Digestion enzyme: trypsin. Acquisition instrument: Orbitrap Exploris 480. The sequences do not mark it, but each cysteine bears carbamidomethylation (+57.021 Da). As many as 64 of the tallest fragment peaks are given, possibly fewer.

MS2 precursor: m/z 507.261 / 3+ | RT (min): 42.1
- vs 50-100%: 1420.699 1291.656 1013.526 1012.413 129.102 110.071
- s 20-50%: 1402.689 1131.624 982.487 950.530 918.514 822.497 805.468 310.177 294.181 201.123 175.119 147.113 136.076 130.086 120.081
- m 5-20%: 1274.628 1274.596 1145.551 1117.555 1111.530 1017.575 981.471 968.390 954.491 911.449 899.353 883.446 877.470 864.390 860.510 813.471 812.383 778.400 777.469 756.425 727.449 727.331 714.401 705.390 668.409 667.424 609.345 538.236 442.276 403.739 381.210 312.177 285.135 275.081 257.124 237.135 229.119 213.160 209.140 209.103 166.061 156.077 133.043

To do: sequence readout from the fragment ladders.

The precursor sits at m/z 507.261 with charge 3+, so the neutral mass is 1518.761 Da.

y series, reading in from the C-terminus, initial value water plus a proton (19.018):
y1 147.113: +128.095 = K
y2 310.177: +163.064 = Y
y3 381.210: +71.033 = A
y 705.390: +324.180 = an unresolved gap
y 918.514: +213.124 = perhaps G + R, or N + V (order unknown)
y 1017.575: +99.061 = V
y 1131.624: +114.049 = N
y 1291.656: +160.032 = C(+57.02)
y 1420.699: +129.043 = E
Final y -> MH+: 99.07 = V

Putting the steps together: VECNV(213.124 Da)(324.180 Da)AYK. This is not a full sequence.

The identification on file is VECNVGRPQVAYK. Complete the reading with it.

The gap of 213.124 is GR, calculated 213.123.
The gap of 324.180 is PQV, calculated 324.180.
Peptide mass: 1518.761 Da (calculated).

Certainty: 99%
Fragment matches:
* 129.102 = y1-H2O
* 130.086 = y1-NH3
* 133.043 = imm. C(cam)
* 136.076 = imm. Y
* 147.113 = y1
* 201.123 = a2
* 229.119 = b2
* 310.177 = y2
* 381.210 = y3
* 705.390 = y6
* 918.514 = y8
* 1017.575 = y9
* 1131.624 = y10
* 1274.628 = y11-NH3
* 1291.656 = y11
* 1402.689 = y12-H2O
* 1420.699 = y12